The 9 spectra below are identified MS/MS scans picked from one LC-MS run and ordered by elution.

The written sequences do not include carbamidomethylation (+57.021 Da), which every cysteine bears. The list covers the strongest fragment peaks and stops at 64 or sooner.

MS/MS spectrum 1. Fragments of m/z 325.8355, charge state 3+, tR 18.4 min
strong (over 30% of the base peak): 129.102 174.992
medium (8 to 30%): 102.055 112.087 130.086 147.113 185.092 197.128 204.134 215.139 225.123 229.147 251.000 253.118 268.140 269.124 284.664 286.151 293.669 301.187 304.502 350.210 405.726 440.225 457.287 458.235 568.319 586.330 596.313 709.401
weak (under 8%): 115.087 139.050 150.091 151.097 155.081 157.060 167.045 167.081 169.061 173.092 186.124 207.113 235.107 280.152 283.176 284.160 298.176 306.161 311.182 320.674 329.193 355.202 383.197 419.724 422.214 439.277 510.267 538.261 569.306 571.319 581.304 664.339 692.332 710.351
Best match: M[+15.9949]ELERPGK
ID confidence: firm
Not ruled out: none
Explained intensity: 45%
Annotation:
- E immonium, 102.06
- R-NH3 immonium, 112.09
- y1-H2O, 129.10
- y1-NH3, 130.09
- y1, 147.11
- y3^2, 151.10
- y2-H2O, 186.12
- y2, 204.13
- y4^2, 229.15
- y3-H2O, 283.18
- y3-NH3, 284.16
- y5-H2O^2, 284.66
- y5^2, 293.67
- y3, 301.19
- precursor-CH4SO^3, 304.50
- internal RPG, 311.18
- y6^2, 350.21
- y7-H2O^2, 405.73
- y4-H2O, 439.28
- internal ERPG, 440.23
- y4, 457.29
- y5-H2O, 568.32
- y5-NH3, 569.31
- y5, 586.33

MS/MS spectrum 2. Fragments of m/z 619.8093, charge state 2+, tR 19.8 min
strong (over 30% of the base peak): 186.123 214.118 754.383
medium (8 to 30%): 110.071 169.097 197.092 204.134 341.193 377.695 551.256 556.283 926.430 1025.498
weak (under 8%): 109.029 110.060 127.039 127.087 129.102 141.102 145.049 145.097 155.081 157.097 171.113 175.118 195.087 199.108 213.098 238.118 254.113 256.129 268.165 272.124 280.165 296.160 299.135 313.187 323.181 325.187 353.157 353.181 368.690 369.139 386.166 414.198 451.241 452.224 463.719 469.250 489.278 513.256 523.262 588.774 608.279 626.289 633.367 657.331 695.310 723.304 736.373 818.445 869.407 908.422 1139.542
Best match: VNVGDPTSQHGK
ID confidence: firm
Not ruled out: none
Explained intensity: 80%
Annotation:
- H immonium, 110.07
- y1-H2O, 129.10
- internal VG, 157.10
- internal PT-CO, 171.11
- a2, 186.12
- internal HG, 195.09
- b2-NH3, 197.09
- internal PT, 199.11
- y2, 204.13
- b2, 214.12
- internal VGD, 272.12
- b3-NH3, 296.16
- b3, 313.19
- y3-H2O, 323.18
- y3, 341.19
- internal SQH, 353.16
- b4-NH3, 353.18
- y7-H2O^2, 368.69
- y7^2, 377.70
- internal NVGD, 386.17
- internal PTSQ, 414.20
- y4-H2O, 451.24
- y4-NH3, 452.22
- y9^2, 463.72
- y4, 469.25
- y10^2, 513.26
- internal PTSQH, 551.26
- y5, 556.28
- internal PTSQHG, 608.28
- y6, 657.33
- y7-H2O, 736.37
- y7, 754.38
- y8, 869.41
- y9-H2O, 908.42
- y9, 926.43
- y10, 1025.50
- y11, 1139.54

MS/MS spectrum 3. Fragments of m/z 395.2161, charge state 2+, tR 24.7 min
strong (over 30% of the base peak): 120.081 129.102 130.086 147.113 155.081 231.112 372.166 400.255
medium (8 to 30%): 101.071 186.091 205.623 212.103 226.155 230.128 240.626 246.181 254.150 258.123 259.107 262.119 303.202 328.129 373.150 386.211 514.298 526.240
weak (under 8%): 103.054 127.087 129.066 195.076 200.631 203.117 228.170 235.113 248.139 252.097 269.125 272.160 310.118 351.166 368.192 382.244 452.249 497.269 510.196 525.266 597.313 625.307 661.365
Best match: QFNPGVK
ID confidence: firm
Not ruled out: none
Explained intensity: 74%
Annotation:
- a1, 101.07
- F immonium, 120.08
- internal PG-CO, 127.09
- y1-H2O, 129.10
- y1-NH3, 130.09
- y1, 147.11
- internal PG, 155.08
- y4^2, 200.63
- internal NP, 212.10
- y2-H2O, 228.17
- y2, 246.18
- a2, 248.14
- internal PGV, 254.15
- b2-H2O, 258.12
- b2-NH3, 259.11
- internal FN, 262.12
- internal NPG, 269.13
- y3, 303.20
- internal NPGV, 368.19
- b3-H2O, 372.17
- b3-NH3, 373.15
- y4-H2O, 382.24
- precursor-H2O^2, 386.21
- y4, 400.26
- y5-NH3, 497.27
- y5, 514.30
- b5-H2O, 526.24
- b6-H2O, 625.31
- y6, 661.37

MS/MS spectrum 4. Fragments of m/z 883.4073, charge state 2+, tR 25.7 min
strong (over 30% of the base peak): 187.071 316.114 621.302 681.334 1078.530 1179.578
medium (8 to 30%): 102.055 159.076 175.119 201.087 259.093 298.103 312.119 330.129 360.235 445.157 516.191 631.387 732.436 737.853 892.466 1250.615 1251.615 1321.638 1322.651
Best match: DAEEAATGECTATVGKR
ID confidence: firm
Not ruled out: none
Explained intensity: 66%
Annotation:
- E immonium, 102.06
- a2, 159.08
- y1, 175.12
- b2, 187.07
- internal AE, 201.09
- internal EE, 259.09
- b3-H2O, 298.10
- internal AEE-H2O, 312.12
- b3, 316.11
- internal AEE, 330.13
- y3, 360.24
- b4, 445.16
- b5, 516.19
- y6, 631.39
- y7, 732.44
- y8, 892.47
- y10, 1078.53
- y11, 1179.58
- y12, 1250.62
- y12 iso1, 1251.62

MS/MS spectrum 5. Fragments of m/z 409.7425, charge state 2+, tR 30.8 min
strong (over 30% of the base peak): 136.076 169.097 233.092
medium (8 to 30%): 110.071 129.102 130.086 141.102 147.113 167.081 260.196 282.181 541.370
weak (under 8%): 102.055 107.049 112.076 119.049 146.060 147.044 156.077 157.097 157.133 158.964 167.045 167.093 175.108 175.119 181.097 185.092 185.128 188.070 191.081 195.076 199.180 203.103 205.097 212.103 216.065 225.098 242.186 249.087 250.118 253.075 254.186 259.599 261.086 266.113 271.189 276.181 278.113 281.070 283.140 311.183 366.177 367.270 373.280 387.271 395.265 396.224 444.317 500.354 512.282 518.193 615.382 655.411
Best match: YNPAIIK
ID confidence: firm
Not ruled out: none
Explained intensity: 65%
Annotation:
- y1-H2O, 129.10
- y1-NH3, 130.09
- Y immonium, 136.08
- internal PA-CO, 141.10
- y1, 147.11
- internal AI-CO, 157.13
- internal PA, 169.10
- internal AI, 185.13
- internal NP, 212.10
- y2-H2O, 242.19
- a2, 250.12
- y2, 260.20
- b2-NH3, 261.09
- y5^2, 271.19
- b2, 278.11
- internal PAI, 282.18
- internal NPA, 283.14
- y3, 373.28
- internal PAII, 395.27
- internal NPAI, 396.22
- y4, 444.32
- y5, 541.37
- y6, 655.41

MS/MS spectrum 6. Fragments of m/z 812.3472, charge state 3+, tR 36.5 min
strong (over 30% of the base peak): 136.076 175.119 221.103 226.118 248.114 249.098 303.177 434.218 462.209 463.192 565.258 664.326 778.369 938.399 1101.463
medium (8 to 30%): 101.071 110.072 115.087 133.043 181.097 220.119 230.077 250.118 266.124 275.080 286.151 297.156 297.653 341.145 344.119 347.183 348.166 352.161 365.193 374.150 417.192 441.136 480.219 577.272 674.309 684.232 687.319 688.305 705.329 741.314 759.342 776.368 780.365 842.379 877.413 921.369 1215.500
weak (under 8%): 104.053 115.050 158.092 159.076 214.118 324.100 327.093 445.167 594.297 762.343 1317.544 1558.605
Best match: QHVDPQATGGNDNYCNVMMQR
ID confidence: firm
Not ruled out: none
Explained intensity: 89%
Annotation:
- a1, 101.07
- M immonium, 104.05
- H immonium, 110.07
- internal GG, 115.05
- C(cam) immonium, 133.04
- Y immonium, 136.08
- y1-NH3, 158.09
- internal TG, 159.08
- y1, 175.12
- internal NV, 214.12
- internal PQ, 226.12
- internal ND, 230.08
- b2-H2O, 248.11
- b2-NH3, 249.10
- b2, 266.12
- internal CN, 275.08
- y2-NH3, 286.15
- internal PQA, 297.16
- y2, 303.18
- internal YC, 324.10
- internal DPQ, 341.15
- internal NDN, 344.12
- b3-H2O, 347.18
- b3-NH3, 348.17
- internal HVD, 352.16
- b3, 365.19
- internal CNV, 374.15
- y3-NH3, 417.19
- y3, 434.22
- b4-H2O, 462.21
- b4-NH3, 463.19
- b4, 480.22
- y4, 565.26
- b5, 577.27
- y5, 664.33
- b6-H2O, 687.32
- b6-NH3, 688.31
- b6, 705.33
- b7-NH3, 759.34
- b7, 776.37
- y6, 778.37
- b8, 877.41
- y7-NH3, 921.37
- y7, 938.40
- y8, 1101.46
- y9, 1215.50
- b13-NH3, 1317.54
- y13, 1558.61

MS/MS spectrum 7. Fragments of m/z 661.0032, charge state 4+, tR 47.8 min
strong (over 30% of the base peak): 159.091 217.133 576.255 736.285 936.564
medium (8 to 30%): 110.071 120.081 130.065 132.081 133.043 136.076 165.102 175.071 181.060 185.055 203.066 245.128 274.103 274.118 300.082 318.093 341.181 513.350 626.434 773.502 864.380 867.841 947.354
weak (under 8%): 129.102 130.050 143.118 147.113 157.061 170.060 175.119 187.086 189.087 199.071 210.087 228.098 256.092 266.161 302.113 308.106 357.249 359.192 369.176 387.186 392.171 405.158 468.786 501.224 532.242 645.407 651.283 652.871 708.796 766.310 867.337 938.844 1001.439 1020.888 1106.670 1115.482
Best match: DSDWPFCSDDDWNHKCPSGCR
ID confidence: firm
Not ruled out: none
Explained intensity: 62%
Annotation:
- H immonium, 110.07
- F immonium, 120.08
- C(cam) immonium, 133.04
- W immonium, 159.09
- a2, 175.07
- y1, 175.12
- b2-H2O, 185.06
- b2, 203.07
- internal PF-CO, 217.13
- internal PF, 245.13
- internal HK, 266.16
- internal DW-CO, 274.12
- b3-H2O, 300.08
- internal DW, 302.11
- internal FC, 308.11
- b3, 318.09
- y3, 392.17
- internal PFC, 405.16
- y8^2, 501.22
- y5, 576.26
- y10^2, 651.28
- y11^2, 708.80
- y6, 736.29
- y12^2, 766.31
- y7, 864.38
- y14^2, 867.34
- y14^2 iso1, 867.84
- y15-NH3^2, 938.84
- y15^2, 947.35
- y8, 1001.44
- y16^2, 1020.89
- y9, 1115.48

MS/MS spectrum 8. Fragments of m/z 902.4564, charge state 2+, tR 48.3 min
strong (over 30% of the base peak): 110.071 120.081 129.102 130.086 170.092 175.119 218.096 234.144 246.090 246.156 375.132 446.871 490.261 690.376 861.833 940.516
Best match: NMEQFTIHITVGAQSK
ID confidence: good
Not ruled out: none
Explained intensity: 70%
Annotation:
- H immonium, 110.07
- F immonium, 120.08
- y1-H2O, 129.10
- y1-NH3, 130.09
- a2, 218.10
- y2, 234.14
- b2, 246.09
- b3, 375.13
- y5, 490.26
- y7, 690.38
- y9, 940.52

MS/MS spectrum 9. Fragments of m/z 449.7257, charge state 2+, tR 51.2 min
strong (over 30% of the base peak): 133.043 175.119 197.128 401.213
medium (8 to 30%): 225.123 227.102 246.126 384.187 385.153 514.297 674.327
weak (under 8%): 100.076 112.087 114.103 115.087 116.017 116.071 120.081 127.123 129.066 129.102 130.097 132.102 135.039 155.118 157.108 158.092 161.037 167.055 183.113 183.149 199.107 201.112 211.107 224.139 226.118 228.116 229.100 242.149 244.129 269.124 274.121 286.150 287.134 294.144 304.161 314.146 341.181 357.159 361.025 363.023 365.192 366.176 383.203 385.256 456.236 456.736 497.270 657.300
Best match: [-17.0265]-QICLPER
ID confidence: firm
Not ruled out: none
Explained intensity: 82%
Annotation:
- R-NH3 immonium, 112.09
- C(cam) immonium, 133.04
- y1-H2O, 157.11
- y1-NH3, 158.09
- y1, 175.12
- a2, 197.13
- internal PE-CO, 199.11
- b2, 225.12
- internal PE, 227.10
- internal IC-CO, 246.13
- internal IC, 274.12
- y2-H2O, 286.15
- y2-NH3, 287.13
- y2, 304.16
- a3, 357.16
- y3-H2O, 383.20
- y3-NH3, 384.19
- b3, 385.15
- y3, 401.21
- y4-NH3, 497.27
- y4, 514.30
- y5-NH3, 657.30
- y5, 674.33

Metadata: Taxon: Mus musculus. The study used heparin affinity proteomics to identify heparin-binding proteins in pancreas and plasma of normal mice and mice with caerulein-induced acute pancreatitis. This dataset covers the heparin-bound fraction of plasma from normal mice and mice with acute pancreatitis. Experimental condition: strain: CD1; material: plasma; extract: heparin-bound fraction; health: normal pancreas. The digestion used trypsin. The instrument used was Q Exactive.